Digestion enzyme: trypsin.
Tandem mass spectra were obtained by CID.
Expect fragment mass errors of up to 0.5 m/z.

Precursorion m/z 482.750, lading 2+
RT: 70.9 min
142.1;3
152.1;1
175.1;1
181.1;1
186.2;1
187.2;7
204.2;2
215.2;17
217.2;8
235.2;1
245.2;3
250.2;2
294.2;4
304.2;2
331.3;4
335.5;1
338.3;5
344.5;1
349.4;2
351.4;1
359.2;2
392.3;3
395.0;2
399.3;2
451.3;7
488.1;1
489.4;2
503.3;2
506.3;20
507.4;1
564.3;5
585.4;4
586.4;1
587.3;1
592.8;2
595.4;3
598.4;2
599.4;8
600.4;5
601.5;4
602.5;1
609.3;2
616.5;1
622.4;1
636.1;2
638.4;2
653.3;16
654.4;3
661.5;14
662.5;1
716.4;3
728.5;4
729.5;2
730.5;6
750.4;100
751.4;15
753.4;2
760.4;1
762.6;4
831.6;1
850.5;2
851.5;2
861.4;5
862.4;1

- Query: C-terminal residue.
  Lysine, written K.

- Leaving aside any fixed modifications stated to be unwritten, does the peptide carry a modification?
  No reportable modification.

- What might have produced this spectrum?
  ITPFNGMGK
Match probability: 0.99
Other contenders: none in contention

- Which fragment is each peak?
  204.2 y2, 215.2 b2, 294.2 b3-H2O, 392.3 y4, 506.3 y5, 507.4 y5 iso1, 653.3 y6, 654.4 y6 iso1, 750.4 y7, 751.4 y7 iso1

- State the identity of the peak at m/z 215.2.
  m/z 215.2 is due to b2, that is, the first 2 residues (IT), charge 1+.